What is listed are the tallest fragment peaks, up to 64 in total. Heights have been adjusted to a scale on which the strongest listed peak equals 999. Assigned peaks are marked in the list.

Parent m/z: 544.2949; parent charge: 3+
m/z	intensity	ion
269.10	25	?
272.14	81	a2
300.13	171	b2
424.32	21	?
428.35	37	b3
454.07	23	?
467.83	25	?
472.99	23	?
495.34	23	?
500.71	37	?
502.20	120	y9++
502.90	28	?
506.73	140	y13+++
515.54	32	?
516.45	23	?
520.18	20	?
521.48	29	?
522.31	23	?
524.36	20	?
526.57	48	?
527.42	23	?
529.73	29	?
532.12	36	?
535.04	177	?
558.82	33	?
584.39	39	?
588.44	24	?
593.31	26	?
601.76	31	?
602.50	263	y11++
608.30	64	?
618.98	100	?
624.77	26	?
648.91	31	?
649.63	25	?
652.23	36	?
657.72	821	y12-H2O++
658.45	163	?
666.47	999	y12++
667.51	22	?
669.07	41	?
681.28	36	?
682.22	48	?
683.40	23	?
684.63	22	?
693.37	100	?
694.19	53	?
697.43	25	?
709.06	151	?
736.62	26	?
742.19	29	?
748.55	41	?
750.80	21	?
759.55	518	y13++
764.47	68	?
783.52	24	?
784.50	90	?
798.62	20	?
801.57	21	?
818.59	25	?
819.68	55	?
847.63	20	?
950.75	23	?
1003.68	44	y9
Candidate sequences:
1. IWQSLPHEGDTIVK[+8.0142] (high)
PTMs: a heavy SILAC label on K14 | Monoisotopic mass: 1629.8606 Da | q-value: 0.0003 | Protein: Valine--tRNA ligase (valS, A6QHJ8) | Protein positions: 691-704 | Species: Staphylococcus aureus | Observed mass: 1629.863 Da | Order taken from the database: S4-L5, P6-K14

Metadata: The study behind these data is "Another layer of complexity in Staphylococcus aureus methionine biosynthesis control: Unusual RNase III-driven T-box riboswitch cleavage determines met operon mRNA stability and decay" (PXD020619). Sample from Staphylococcus aureus subsp. aureus str. Newman. Digestion was done with trypsin. The fragments were produced by CID. The fragment scans are low resolution (about ±0.5 m/z).